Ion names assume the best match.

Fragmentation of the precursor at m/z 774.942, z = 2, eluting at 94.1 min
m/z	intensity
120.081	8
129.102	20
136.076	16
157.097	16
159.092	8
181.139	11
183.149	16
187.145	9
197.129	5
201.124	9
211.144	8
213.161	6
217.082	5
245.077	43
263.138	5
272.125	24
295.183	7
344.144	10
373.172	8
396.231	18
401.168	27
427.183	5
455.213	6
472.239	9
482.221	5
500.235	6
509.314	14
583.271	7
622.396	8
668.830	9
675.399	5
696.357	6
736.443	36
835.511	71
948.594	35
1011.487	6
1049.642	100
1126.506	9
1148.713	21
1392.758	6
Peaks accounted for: y9 at 1049.642 | y7 at 835.511 | internal DE at 245.077 | y6 at 736.443 | y8 at 948.594 | b4 at 401.168 | b3 at 272.125 | y10 at 1148.713 | a2 at 129.102 | y3 at 396.231 | b2 at 157.097 | y4 at 509.314 | y1 at 181.139 | internal VDE at 344.144 | a5 at 472.239 | internal VT at 201.124 | a4 at 373.172 | y5 at 622.396 | b6-H2O at 583.271 | y2 at 295.183 | b5 at 500.235 | b7-H2O at 696.357 | internal IV at 213.161 | internal DE-CO at 217.082 | b5-H2O at 482.221
Sequence: GVDEVTIVNILTNR[Label:13C(6)]
Match probability: 0.99
Molecular formula: C60[13C]6H115N19O23
Calculated mass: 1547.8615 Da
Share of listed intensity explained: 81%
Cleavages seen: 12 of 13
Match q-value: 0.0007
Protein: Annexin A2 (ANXA2, P07355)
Protein's organism: Homo sapiens
Stretches of unproven order: G1-V2

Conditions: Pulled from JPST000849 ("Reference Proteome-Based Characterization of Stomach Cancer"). The specimen is from Homo sapiens. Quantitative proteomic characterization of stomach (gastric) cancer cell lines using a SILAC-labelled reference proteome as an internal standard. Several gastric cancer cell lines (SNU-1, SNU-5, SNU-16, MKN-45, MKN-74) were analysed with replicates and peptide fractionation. The sample: strain: SNU-1; material: cells; health: stomach cancer; fraction: fraction 7. The protease used was trypsin. Measured on Q Exactive (HCD).